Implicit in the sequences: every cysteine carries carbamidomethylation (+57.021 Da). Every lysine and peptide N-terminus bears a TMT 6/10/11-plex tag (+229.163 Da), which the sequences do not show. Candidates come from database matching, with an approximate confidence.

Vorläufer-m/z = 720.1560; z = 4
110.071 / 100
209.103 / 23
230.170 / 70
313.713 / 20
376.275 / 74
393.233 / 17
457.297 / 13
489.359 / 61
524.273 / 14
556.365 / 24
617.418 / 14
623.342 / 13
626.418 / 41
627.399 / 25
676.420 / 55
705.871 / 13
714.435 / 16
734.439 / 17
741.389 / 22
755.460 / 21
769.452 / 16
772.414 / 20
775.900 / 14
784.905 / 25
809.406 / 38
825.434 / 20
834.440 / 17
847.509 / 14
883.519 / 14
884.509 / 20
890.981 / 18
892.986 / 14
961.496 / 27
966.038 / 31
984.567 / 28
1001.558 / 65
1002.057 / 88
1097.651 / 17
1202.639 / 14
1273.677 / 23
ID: INVASCSLGAAHASVILTQEHLK - confident
Theoretical neutral mass: 2876.5948 Da | Error: +0.0 ppm | Intensity explained: 64% | Bonds covered: 18 of 22 | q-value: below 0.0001 | Protein's organism: Mus musculus | Order not fixed by the main ion series: I1-N2, C6-S7, L8-A10
Assignments: 110.07 = H immonium, 209.10 = int(AH), 230.17 = cleaved tag, 313.71 = y3^2, 376.28 = y1, 457.30 = b2, 489.36 = y2, 556.37 = b3, 626.42 = y3, 627.40 = b4, 705.87 = b12^2, 714.44 = b5, 734.44 = y11^2, 741.39 = b13^2, 755.46 = y4, 775.90 = b14-18^2, 784.91 = b14^2, 825.43 = b15-18^2, 834.44 = b15^2, 883.52 = y5, 890.98 = b16^2, 961.50 = b7, 984.57 = y6, 1097.65 = y7, 1202.64 = b10, 1273.68 = b11

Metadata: Sample source (organism): Mus musculus. Sample details: strain: C57BL/6N; sex: male and female mixed in TMT set. Protease used: trypsin. Instrument: Orbitrap Exploris 240; fragmentation: HCD.